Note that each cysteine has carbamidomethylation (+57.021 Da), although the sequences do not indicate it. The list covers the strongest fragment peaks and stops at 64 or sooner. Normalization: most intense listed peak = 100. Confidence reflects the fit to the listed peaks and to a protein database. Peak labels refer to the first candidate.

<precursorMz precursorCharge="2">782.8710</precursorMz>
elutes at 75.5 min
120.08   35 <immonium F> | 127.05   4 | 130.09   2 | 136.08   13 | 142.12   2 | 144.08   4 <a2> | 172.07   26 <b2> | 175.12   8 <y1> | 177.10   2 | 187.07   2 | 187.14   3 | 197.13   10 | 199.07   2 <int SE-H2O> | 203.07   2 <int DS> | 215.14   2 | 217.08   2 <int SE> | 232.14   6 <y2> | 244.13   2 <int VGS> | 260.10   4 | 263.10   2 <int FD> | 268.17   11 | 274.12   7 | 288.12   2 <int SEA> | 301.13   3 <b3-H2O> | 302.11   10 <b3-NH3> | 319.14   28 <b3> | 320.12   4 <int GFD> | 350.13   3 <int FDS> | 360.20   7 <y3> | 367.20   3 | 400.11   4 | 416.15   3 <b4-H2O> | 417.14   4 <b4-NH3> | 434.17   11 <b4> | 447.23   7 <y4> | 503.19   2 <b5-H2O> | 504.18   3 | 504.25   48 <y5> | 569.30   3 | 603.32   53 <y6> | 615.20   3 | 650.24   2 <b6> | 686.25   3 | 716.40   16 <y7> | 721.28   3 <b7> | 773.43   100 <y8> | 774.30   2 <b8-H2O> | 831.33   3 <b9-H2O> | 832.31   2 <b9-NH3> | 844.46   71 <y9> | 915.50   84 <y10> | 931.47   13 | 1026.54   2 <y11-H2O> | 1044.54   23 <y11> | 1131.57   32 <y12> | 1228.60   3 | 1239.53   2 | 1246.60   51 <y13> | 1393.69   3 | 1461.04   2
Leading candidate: NGFDSEAAGIVGSQGR
Posterior probability: 99%
Elemental formula: C64H101N21O25; Calculated mass: 1563.7277 Da; Error: -0.2 ppm; Protein's organism: Chlamydomonas reinhardtii; Observed mass: 1563.727 Da; Order taken from the database: N1-G2

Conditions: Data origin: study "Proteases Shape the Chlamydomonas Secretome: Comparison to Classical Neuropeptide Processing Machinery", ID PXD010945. Source species: Chlamydomonas reinhardtii. Sample details: material: soluble secretome of mating gametes; extract: SDS-PAGE gel slice, tryptic digest. Proteolysis: trypsin. Measured on Orbitrap Fusion.